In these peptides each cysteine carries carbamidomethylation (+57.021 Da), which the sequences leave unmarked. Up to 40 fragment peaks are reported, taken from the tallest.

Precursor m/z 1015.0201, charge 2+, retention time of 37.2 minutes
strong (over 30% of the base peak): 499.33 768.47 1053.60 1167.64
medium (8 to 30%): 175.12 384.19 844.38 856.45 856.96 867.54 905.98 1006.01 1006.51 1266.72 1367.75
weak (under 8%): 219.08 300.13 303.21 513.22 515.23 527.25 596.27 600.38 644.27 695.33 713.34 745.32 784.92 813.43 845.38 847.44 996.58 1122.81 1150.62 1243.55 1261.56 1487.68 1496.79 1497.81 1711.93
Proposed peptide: MSVSGAETVNGEVPATPVKR (almost certain, 99%)
Modifications: none | Formula: C85H145N25O30S | Bonds covered: 14 of 19 | Source protein: RELT-like protein 1 (RELL1, Q8IUW5) | Position in protein: 246-265 | Organism: Homo sapiens
Ions assigned: 175.12 (y1); 219.08 (b2); 300.13 (b3-H2O); 303.21 (y2); 499.33 (y4); 515.23 (b6-H2O); 600.38 (y5); 644.27 (b7-H2O); 745.32 (b8-H2O); 768.47 (y7); 844.38 (b9-H2O); 847.44 (y17-H2O^2+); 856.45 (y17^2+); 856.96 (y17^2+ isotope); 867.54 (y8); 905.98 (y18^2+); 996.58 (y9); 1006.01 (parent-H2O^2+); 1006.51 (parent-NH3^2+); 1053.60 (y10); 1150.62 (y11-NH3); 1167.64 (y11); 1243.55 (b13-H2O); 1261.56 (b13); 1266.72 (y12); 1367.75 (y13); 1496.79 (y14)

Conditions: Source species: Homo sapiens. The fragments were produced by HCD.